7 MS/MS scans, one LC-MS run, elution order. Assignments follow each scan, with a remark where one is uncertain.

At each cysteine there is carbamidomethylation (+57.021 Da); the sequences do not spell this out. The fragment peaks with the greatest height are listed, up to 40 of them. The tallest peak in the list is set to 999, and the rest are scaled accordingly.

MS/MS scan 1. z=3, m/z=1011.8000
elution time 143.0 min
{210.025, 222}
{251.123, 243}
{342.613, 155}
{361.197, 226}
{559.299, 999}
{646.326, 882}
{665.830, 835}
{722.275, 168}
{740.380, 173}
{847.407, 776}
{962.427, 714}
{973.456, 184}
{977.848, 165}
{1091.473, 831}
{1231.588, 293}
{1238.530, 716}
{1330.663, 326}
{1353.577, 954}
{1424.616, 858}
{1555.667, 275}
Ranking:
1. KMVINAMNSGANVFMADFEDSNSPTWR picked at isotope +1 (high, 90%)
Modified residues: none | Theoretical neutral mass: 3031.3626 Da | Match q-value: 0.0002 | Protein: Bifunctional glyoxylate cycle protein (icl-1, Q10663) | Location: 535-561 | Neutral mass: 3032.378 Da (M+1 peak)
Peak identities:
- y(2), 361.197
- y(4), 559.299
- y(5), 646.326
- y(7), 847.407
- y(8), 962.427
- y(9), 1091.473
- y(10), 1238.530
- y(11), 1353.577
- y(12), 1424.616
- y(13), 1555.667
- b(12), 1231.588
- b(13), 1330.663
- b(13)^2+, 665.830

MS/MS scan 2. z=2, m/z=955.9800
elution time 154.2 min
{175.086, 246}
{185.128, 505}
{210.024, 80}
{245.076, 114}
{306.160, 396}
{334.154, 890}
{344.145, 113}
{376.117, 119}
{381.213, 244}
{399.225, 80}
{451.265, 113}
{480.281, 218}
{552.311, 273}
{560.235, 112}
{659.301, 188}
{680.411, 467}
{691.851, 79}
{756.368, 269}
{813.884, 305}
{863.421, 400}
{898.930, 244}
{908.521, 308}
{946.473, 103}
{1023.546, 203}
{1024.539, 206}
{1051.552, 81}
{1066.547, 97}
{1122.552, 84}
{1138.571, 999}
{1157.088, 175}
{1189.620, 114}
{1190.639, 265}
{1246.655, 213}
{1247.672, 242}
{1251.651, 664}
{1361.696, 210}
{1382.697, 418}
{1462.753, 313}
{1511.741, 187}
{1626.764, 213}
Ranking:
1. LAVDEMIDDLDKTYLR picked at isotope +1 (very high, 99%)
Modified residues: none | Theoretical neutral mass: 1908.9503 Da | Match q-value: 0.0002 | Protein: FAM161 homolog famh-136 (famh-136, P30629) | Location: 15-30 | Neutral mass: 1909.945 Da (M+1 peak)
Peak identities:
- y(3), 451.265
- y(4), 552.311
- y(5), 680.411
- y(7), 908.521
- y(8), 1023.546
- y(9), 1138.571
- y(10), 1251.651
- y(11), 1382.697
- y(11)^2+, 691.851
- y(12), 1511.741
- y(12)^2+, 756.368
- y(13), 1626.764
- y(13)^2+, 813.884
- y(14)^2+, 863.421
- y(15)^2+, 898.930
- b(2), 185.128
- b(4), 399.225
- b(6), 659.301
- b(4)-H2O, 381.213
- precursor-H2O^2+, 946.473
- internal DE, 245.076
- internal VDE, 344.145
- internal DEM, 376.117

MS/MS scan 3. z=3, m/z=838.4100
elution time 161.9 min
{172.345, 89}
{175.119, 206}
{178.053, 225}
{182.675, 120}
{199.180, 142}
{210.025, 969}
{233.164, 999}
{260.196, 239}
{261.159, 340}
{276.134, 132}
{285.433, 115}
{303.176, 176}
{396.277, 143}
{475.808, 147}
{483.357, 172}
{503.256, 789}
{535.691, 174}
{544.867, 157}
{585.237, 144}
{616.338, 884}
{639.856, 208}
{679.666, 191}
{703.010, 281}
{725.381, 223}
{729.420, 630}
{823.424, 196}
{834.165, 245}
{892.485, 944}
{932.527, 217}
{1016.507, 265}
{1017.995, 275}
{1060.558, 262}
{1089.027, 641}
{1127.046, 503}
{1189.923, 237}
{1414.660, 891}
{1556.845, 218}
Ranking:
1. FIYDTTDHVWNEVYLLAEQR picked at isotope +1 (moderate, 80%)
2. FIYDTTDHVWN(deam)EVYLLAEQR (very low, 10%)
Protein: Peptide-N(4)-(N-acetyl-beta-glucosaminyl)asparagine amidase (png-1, Q9TW67) | Location: 271-290 | Neutral mass: 2512.208 Da (M+1 peak)
Peak identities (top candidate):
- y(1), 175.119
- y(2), 303.176
- y(4), 503.256
- y(5), 616.338
- y(6), 729.420
- y(7), 892.485
- b(2), 261.159
- a(2), 233.164

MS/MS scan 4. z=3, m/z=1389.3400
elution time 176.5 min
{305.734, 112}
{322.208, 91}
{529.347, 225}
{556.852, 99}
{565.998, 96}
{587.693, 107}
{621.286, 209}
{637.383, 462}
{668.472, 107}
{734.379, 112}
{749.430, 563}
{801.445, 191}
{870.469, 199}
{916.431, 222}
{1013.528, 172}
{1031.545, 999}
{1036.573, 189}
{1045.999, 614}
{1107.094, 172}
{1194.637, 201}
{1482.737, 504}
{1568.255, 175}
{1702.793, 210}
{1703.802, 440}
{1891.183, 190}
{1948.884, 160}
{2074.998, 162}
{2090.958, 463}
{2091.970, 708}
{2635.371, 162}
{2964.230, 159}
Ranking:
1. TEKFDPSLIPEMGSMGLLGAPYQGYGCAGTSTVGYGLIAR picked at isotope +1 (low, 60%)
Neutral mass: 4164.998 Da (M+1 peak)
Peak identities:
- y(5), 529.347
- y(7), 749.430
- y(10), 1036.573
- y(12), 1194.637
- y(15), 1482.737
- y(17), 1702.793
- y(20), 2090.958
- y(20)^2+, 1045.999
- b(5), 621.286
- b(9), 1031.545
- b(20), 2074.998
- b(9)-H2O, 1013.528
- y(17) M+1, 1703.802
- y(20) M+1, 2091.970

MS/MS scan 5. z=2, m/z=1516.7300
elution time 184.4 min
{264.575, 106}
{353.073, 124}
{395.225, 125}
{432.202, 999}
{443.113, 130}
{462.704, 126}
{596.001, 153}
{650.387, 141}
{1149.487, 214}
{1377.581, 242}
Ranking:
1. TLIDNINEASDEILLLDDEDSASIPCR picked at isotope +1 (low, 50%)
Neutral mass: 3031.445 Da (M+1 peak)
Peak identities:
- y(3), 432.202
- y(10), 1149.487
- y(12), 1377.581

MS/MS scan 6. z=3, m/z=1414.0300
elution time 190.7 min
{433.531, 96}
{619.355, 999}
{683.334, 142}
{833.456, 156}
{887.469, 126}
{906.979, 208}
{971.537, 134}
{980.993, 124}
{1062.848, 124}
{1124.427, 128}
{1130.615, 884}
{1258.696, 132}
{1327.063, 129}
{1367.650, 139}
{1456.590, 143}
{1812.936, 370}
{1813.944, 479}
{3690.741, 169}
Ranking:
1. DSTFDKTNSEETTPIAVTWGVFPGSEIAQPTVVDPLSFR picked at isotope +1 (low, 60%)
Neutral mass: 4239.068 Da (M+1 peak)
Peak identities:
- y(5), 619.355
- y(7), 833.456
- y(10), 1130.615
- y(11), 1258.696
- y(17), 1812.936
- y(17)^2+, 906.979
- b(13), 1456.590
- y(17) M+1, 1813.944

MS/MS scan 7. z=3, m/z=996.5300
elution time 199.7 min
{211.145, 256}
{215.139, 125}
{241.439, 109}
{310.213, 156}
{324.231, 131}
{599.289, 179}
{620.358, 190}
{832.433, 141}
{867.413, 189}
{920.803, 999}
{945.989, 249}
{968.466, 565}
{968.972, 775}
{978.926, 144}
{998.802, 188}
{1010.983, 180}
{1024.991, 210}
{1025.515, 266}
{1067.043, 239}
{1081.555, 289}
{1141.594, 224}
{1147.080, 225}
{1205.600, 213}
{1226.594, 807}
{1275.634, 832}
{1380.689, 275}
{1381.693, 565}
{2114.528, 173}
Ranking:
1. LLPIVCELLTTAETTEIRECAADVLR picked at isotope +1 (low, 60%)
Neutral mass: 2986.568 Da (M+1 peak)
Peak identities:
- y(15)^2+, 867.413
- y(17)^2+, 968.466
- y(18)^2+, 1024.991
- y(19)^2+, 1081.555
- y(22)^2+, 1275.634
- y(24)^2+, 1380.689
- b(3), 324.231
- internal PIV, 310.213
- y(17)^2+ M+1, 968.972

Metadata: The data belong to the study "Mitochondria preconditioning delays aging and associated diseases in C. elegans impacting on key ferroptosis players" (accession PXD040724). Origin (species): Caenorhabditis elegans. About 4000 worms per sample lysed with a TissueLyser II, in-solution tryptic digestion, micro-SPE clean-up, LC-MS/MS on a Q Exactive. Sample conditions: material: whole worms; extract: tryptic digest of worm lysate. Digestion: trypsin. MS used: Q Exactive.